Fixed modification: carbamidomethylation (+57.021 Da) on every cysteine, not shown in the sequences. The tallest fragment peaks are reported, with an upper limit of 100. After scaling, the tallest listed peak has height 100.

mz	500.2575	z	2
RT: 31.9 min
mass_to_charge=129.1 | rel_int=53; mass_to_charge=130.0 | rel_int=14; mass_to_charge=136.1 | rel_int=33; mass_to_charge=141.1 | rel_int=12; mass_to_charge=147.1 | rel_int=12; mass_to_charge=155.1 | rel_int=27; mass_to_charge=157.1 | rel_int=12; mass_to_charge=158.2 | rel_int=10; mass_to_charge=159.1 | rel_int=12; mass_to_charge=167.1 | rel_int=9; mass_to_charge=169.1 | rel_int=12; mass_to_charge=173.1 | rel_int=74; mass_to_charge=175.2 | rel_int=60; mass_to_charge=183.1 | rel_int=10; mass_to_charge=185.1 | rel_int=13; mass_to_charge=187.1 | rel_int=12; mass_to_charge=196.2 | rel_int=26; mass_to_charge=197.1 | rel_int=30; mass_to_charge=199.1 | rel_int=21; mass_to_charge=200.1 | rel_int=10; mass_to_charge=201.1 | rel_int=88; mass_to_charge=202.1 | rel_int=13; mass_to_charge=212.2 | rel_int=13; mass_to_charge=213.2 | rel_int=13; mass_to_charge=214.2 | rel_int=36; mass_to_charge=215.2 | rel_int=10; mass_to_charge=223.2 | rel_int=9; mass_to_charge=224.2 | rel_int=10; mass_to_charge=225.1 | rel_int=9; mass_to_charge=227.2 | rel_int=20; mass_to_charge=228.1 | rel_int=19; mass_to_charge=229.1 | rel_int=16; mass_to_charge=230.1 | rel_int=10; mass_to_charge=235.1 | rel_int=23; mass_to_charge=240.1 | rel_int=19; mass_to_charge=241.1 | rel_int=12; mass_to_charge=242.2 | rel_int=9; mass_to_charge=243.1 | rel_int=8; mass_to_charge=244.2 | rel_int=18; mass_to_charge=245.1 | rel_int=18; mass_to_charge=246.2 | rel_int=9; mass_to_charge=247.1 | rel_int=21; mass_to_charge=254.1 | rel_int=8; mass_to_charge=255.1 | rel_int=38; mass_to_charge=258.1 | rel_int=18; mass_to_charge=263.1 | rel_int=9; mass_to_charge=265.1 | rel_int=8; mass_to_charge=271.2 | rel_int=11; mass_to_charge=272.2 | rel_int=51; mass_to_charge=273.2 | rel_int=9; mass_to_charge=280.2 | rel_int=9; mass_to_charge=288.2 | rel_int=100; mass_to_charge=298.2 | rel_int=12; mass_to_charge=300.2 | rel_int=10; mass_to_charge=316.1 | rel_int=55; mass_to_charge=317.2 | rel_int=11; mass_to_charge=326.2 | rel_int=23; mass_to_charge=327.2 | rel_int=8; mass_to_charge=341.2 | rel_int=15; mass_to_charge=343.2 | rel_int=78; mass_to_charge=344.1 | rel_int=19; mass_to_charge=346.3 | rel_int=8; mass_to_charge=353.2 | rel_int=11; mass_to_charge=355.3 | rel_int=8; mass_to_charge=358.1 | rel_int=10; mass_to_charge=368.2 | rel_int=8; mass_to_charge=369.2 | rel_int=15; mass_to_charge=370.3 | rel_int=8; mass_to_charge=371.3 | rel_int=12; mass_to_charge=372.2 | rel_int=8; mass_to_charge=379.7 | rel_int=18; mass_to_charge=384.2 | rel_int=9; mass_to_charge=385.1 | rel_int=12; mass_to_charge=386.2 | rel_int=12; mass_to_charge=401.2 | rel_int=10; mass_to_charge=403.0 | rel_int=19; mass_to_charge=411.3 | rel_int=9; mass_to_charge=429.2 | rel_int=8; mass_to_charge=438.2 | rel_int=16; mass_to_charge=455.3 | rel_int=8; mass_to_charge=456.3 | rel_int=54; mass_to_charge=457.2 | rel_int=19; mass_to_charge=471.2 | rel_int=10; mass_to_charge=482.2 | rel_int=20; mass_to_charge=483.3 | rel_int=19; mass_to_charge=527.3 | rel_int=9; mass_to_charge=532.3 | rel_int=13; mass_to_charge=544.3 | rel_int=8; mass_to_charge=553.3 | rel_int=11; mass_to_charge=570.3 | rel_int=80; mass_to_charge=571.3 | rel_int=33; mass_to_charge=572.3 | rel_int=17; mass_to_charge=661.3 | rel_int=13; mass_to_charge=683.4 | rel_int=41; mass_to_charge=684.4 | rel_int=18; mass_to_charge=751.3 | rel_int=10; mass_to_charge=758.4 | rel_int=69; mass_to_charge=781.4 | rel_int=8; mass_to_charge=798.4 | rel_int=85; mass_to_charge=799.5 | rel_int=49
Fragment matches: 175.2 y1 +R, 272.2 y2 +P, 343.2 y3 +A, 456.3 y4 +I, 571.3 y5 +N(deam), 684.4 y6 +L, 799.5 y7 +D, 201.1 b2 +AE, 316.1 b3 +D, 429.2 b4 +L, 544.3 b5 +N(deam), 254.1 y2-H2O, 326.2 y3-NH3, 183.1 b2-H2O, 298.2 b3-H2O, 173.1 a2, 288.2 a3, 457.2 y4+i
Candidate: AEDLN(deam)IAPR (fairly high)
Chemical formula: C42H70N12O16 | Calculated mass: 998.5033 Da | Bond coverage: 7 of 8 | Source protein: 2-aminoethanethiol dioxygenase (ADO, Q96SZ5) | Organism: Homo sapiens

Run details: The sample was sourced from Homo sapiens. Sample details: run type: fraction series; strain: HCCLM3; material: cultured cells; health: hepatocellular carcinoma; medium: DMEM with 10% fetal bovine serum; extract: whole-cell lysate tryptic peptides, high-pH reversed-phase fractionated; fraction: 1. Proteolysis: trypsin. Note that the data were acquired on Q Exactive HF with HCD fragmentation. Fragment m/z values are accurate only to about 0.5.